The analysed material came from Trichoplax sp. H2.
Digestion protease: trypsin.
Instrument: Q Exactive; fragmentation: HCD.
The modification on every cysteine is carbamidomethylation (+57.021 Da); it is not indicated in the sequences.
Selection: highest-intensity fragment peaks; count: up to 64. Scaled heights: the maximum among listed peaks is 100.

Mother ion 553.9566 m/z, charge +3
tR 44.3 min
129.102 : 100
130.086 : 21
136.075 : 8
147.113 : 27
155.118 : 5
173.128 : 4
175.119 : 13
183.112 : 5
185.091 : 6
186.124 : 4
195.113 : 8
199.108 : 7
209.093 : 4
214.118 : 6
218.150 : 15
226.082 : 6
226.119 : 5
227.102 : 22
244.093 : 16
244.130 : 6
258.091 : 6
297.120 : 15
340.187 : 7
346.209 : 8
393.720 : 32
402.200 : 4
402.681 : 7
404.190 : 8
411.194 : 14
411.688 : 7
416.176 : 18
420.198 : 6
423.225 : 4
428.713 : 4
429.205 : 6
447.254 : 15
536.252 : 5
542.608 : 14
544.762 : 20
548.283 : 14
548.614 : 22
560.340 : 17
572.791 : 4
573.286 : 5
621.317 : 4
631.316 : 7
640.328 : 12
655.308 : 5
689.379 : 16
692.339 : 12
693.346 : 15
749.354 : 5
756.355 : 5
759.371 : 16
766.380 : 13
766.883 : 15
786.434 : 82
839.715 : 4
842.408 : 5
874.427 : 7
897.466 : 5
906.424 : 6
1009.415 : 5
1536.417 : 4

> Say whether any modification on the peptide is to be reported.
No.

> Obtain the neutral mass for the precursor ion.
1658.848 Da, calculated as (m/z − 1.00728) × 3.

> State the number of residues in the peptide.
16 residues in total.

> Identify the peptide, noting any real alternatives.
  KDGDKTTQPELTGAAK - very strong, 99%

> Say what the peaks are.
y1-H2O = 129.102, y1-NH3 = 130.086, y1 = 147.113, y2 = 218.150, b2-H2O = 226.119, b2-NH3 = 227.102, b2 = 244.130, int. PEL = 340.187, y4 = 346.209, y8++ = 393.720, int. GDKT = 402.200, b4 = 416.176, b8-H2O++ = 428.713, b8-NH3++ = 429.205, y5 = 447.254, parent-NH3+++ = 548.283, parent-NH3+++ iso1 = 548.614, y6 = 560.340, y7 = 689.379, y15++ = 766.380, y15++ iso1 = 766.883, y8 = 786.434, b8 = 874.427, y9-NH3 = 897.466

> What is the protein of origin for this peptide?
Cytosol aminopeptidase (TRIADDRAFT_32578, B3SB51, Trichoplax adhaerens), residues 10 to 25.

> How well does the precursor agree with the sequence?
Error in ppm: +0.3 (calculated m/z 553.9565).